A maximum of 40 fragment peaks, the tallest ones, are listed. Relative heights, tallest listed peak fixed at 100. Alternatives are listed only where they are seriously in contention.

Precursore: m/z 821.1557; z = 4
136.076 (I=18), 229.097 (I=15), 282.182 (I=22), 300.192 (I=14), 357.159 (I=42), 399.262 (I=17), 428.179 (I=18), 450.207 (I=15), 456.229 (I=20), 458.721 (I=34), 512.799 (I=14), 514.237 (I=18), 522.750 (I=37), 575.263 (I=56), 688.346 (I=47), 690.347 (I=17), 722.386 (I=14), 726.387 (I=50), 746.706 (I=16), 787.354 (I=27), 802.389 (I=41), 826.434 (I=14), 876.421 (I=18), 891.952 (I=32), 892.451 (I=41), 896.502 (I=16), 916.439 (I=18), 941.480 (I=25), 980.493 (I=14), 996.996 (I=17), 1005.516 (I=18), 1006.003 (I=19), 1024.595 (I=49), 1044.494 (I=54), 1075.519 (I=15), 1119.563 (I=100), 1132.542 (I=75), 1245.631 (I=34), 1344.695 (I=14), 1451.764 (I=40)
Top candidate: M(ox)REAALNNQPMQVMAEPSNEPSPALFHKK (confidence 90%)
Modified residues: oxidation on M1; Molecular formula: C140H225N41O44S3; Calculated monoisotopic mass: 3280.5791 Da; Precursor error: +4.4 ppm; Matched intensity: 73%; Bonds covered: 11 of 28; Precursor neutral mass: 3280.594 Da; Residues whose order the peaks leave open: M1-A5, P10-M11, A15-E16, P17-E20, P21-K29
Fragment assignments:
1119.56: y20++
575.26: b5
1044.49: b9
726.39: y13++
1024.60: y9
688.35: b6
357.16: int. QPM
802.39: b7
892.45: y16++ isotope
1451.76: y13
522.75: b9++
458.72: b8++
891.95: y16++
941.48: y17++
282.18: int. PAL
456.23: int. PMQV
916.44: b8
428.18: int. EPSN
1005.52: y18++
514.24: b9-NH3++
997.00: y18-NH3++
746.71: y20+++
450.21: b8-NH3++
512.80: y9++
980.49: b9-CH4SO
826.43: y15++

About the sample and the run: The sample derives from Homo sapiens. Digestion of the proteins employed trypsin. The technique used to fragment the peptides was HCD.